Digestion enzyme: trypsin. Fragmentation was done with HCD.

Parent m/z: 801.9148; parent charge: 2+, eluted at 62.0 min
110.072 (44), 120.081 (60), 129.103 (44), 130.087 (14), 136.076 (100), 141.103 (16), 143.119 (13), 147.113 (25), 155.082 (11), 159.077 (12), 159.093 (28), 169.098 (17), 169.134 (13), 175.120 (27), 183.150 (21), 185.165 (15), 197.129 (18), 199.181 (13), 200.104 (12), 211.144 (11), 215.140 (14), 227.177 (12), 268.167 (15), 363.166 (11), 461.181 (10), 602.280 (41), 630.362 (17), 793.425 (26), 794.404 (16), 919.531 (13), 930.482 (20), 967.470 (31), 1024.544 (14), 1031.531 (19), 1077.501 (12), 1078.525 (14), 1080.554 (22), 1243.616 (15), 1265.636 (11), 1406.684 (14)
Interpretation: VPAWATYVIPDADGK - 0.90
Formula: C75H111N17O22 | Error: +3.8 ppm | Bonds covered: 4 of 14 | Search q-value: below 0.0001
Ion assignments: y1-H2O (129.103), y1-NH3 (130.087), imm Y (136.076), y1 (147.113), imm W (159.093), a2 (169.134), b2 (197.129), b3 (268.167), y6 (602.280)